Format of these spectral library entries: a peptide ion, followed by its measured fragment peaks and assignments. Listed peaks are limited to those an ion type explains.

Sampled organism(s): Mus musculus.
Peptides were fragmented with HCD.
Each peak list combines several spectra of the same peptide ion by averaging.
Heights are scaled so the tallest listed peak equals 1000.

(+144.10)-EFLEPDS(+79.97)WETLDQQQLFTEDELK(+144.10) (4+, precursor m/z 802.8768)
101.071=156 [immonium Q]; 102.055=62 [immonium E]
120.081=314 [immonium F]; 145.109=63 [intact tag]
159.092=204 [immonium W]; 185.092=41 [int(PD-CO)]
187.145=71 [int(TL-CO)]; 203.102=65 [int(ET-CO)]
213.087=76 [int(PD)]; 215.139=46 [int(TL)]
231.094=57 [int(ET)]; 244.093=114 [int(DQ)]
245.076=38 [int(ED)]; 246.158=38 [a(1)]
257.125=130 [int(QQ)]; 274.152=134 [b(1)]
291.216=498 [y(1)]; 330.166=42 [int(TLD)]
346.125=40 [int(TED)]; 372.153=57 [int(DQQ)]
404.299=322 [y(2)]; 421.220=177 [b(2)]
500.212=40 [int(DQQQ)]; 506.310=98 [a(3)]
515.331=119 [y(3)-H2O]; 533.344=167 [y(3)]
534.302=267 [b(3)]; 635.350=56 [a(4)]
648.369=273 [y(4)]; 663.347=1000 [b(4)]
695.207=43 [int(PDS(+79.97)WE)]; 760.402=46 [b(5)]
777.413=203 [y(5)]; 875.428=52 [b(6)]
878.460=314 [y(6)]; 944.447=97 [b(7)-H3PO4]
1007.525=56 [y(7)-H2O]; 1025.528=303 [y(7)]
1138.612=123 [y(8)]
Probability correct: 0.95
Runners-up: (+144.10)-EFLEPDSWET(+79.97)LDQQQLFTEDELK(+144.10)	0.05

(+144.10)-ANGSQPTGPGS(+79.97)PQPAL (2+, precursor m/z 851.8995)
101.072=66 [immonium Q]; 145.109=288 [intact tag]
203.139=154 [y(2)]; 216.147=91 [b(1)]
300.192=1000 [y(3)]; 330.189=62 [b(2)]
387.210=129 [b(3)]; 456.232=218 [b(4)-H2O]
474.244=223 [b(4)]; 525.305=62 [y(5)]
547.189=68 [int(PGS(+79.97)PQ)]; 574.309=132 [a(5)]
584.292=457 [b(5)-H2O]; 585.288=175 [b(5)-H2O M+1]
602.302=992 [b(5)]; 782.389=106 [b(7)-H2O]
800.400=185 [b(7)]; 805.424=67 [y(9)-H3PO4]
839.413=97 [b(8)-H2O]; 857.426=236 [b(8)]
903.396=80 [y(9)]; 1003.519=106 [y(11)-H3PO4]
1080.517=162 [b(11)-H3PO4]
Probability correct: 0.99

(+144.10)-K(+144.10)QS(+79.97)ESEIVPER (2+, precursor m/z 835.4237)
112.088=13 [immonium R-NH3]; 145.109=56 [intact tag]
158.093=13 [y(1)-NH3]; 175.120=104 [y(1)]
199.109=11 [int(PE-CO)]; 227.103=14 [int(PE)]
383.204=13 [y(3)-H2O]; 384.189=45 [y(3)-NH3]
401.216=121 [y(3)]; 417.308=24 [b(1)]
500.283=35 [y(4)]; 545.370=26 [b(2)]
613.369=30 [y(5)]; 743.429=24 [b(4)-H3PO4]
786.438=1000 [parent-H3PO4 2+]; 829.447=34 [y(7)]
958.486=25 [y(8)]; 959.504=35 [b(6)-H3PO4]
1027.509=38 [y(9)-H3PO4]; 1072.592=29 [b(7)-H3PO4]
1155.568=31 [y(10)-H3PO4]; 1171.659=51 [b(8)-H3PO4]
1269.643=15 [b(8)]; 1397.751=12 [b(10)-H3PO4]
Probability correct: 0.99

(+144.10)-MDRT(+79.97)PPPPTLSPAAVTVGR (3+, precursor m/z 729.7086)
141.102=80 [int(PA-CO)]; 145.109=116 [intact tag]
167.118=92 [int(PP-CO)]; 169.097=127 [int(PA)]
175.120=110 [y(1)]; 195.113=81 [int(PP)]
199.108=56 [int(PT)]; 240.132=93 [int(PAA)]
256.129=54 [int(SPA)]; 315.662=154 [b(4)-H3PO4 2+]
364.188=252 [b(5)-H3PO4 2+]; 364.649=67 [b(4) 2+]
385.729=171 [y(8) 2+]; 391.179=52 [b(2)]
412.714=344 [b(6)-H3PO4 2+]; 432.257=131 [y(4)]
461.241=112 [b(7)-H3PO4 2+]; 461.696=220 [b(6) 2+]
490.269=51 [int(PPPPT)]; 510.227=75 [b(7) 2+]
531.326=148 [y(5)]; 547.283=51 [b(3)]
560.293=100 [b(9)-H3PO4 2+]; 585.340=57 [y(6)-NH3]
600.274=179 [b(9)-H2O 2+]; 602.364=249 [y(6)]
630.315=1000 [b(4)-H3PO4]; 633.366=295 [y(13) 2+]
673.398=281 [y(7)]; 681.891=106 [y(14) 2+]
682.396=107 [y(14) 2+ M+1]; 697.051=62 [parent-H3PO4 3+]
770.452=869 [y(8)]; 857.484=433 [y(9)]
970.569=180 [y(10)]; 1071.619=118 [y(11)]
1150.670=49 [y(12)-H2O]; 1168.671=284 [y(12)]
1265.722=143 [y(13)]
Probability correct: 0.99